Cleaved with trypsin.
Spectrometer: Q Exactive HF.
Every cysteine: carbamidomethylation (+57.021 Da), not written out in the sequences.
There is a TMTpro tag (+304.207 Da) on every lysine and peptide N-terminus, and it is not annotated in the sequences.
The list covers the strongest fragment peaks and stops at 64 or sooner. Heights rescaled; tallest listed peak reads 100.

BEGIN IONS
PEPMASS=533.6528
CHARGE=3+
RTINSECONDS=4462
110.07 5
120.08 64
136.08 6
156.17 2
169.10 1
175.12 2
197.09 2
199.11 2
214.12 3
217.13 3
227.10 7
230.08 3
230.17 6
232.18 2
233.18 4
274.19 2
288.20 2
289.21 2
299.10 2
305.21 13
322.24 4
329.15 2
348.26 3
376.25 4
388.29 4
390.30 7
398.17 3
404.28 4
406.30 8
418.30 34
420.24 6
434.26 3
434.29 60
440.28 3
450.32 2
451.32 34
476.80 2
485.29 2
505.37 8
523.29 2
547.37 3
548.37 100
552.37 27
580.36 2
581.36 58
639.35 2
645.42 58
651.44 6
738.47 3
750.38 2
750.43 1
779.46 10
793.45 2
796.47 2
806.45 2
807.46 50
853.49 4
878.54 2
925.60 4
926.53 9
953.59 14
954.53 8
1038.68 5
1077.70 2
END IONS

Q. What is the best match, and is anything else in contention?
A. LYPEFPPK (prob. 99%)

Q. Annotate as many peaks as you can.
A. immonium F (120.08), immonium Y (136.08), internal PE-CO (199.11), internal PE (227.10), tag ion (305.21), a1 (390.30), b1 (418.30), y1-NH3 (434.29), y1 (451.32), y2 (548.37), b2 (581.36), y3 (645.42), a4 (779.46), b4 (807.46), a5 (926.53), b5 (954.53)

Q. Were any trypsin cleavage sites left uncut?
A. There are none.